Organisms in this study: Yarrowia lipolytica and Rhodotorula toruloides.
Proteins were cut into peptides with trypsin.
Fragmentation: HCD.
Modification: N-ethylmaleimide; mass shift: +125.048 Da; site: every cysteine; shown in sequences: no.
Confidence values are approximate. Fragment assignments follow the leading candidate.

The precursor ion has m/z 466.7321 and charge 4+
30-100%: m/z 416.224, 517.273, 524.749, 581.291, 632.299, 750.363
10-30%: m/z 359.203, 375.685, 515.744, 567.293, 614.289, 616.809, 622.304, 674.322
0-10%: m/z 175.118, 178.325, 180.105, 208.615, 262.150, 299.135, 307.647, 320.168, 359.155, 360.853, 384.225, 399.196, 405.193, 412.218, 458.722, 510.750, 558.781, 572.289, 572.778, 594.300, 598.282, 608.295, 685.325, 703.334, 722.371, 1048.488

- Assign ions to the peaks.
  175.118 = y1 +R | 262.150 = y2 +S | 359.203 = y3 +P | 180.105 = y3²⁺ | 416.224 = y4 +G | 208.615 = y4²⁺ | 517.273 = y5 +T | 632.299 = y6 +D | 703.334 = y7 +A | 622.304 = b6 | 750.363 = b7 +Q | 375.685 = b7²⁺ | 1048.488 = b10 +PSN | 524.749 = b10²⁺ | 581.291 = b11²⁺ +L | 616.809 = b12²⁺ +A | 674.322 = b13²⁺ +D | 399.196 = y4-NH3 | 614.289 = y6-H2O | 307.647 = y6-H2O²⁺ | 685.325 = y7-H2O | 458.722 = b9-H2O²⁺ | 515.744 = b10-H2O²⁺ | 572.289 = b11-H2O²⁺ | 572.778 = b11-NH3²⁺ | 608.295 = b12-NH3²⁺ | 722.371 = a7 | 299.135 = internal-PSN | 412.218 = internal-PSNL | 598.282 = internal-PSNLAD

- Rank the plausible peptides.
  GSSRPHQPSNLADTGPSR
Confidence: 0.99
Next best: none

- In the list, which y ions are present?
  y1, y2, y3, y4, y5, y6 and y7.

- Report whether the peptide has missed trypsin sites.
  No missed sites.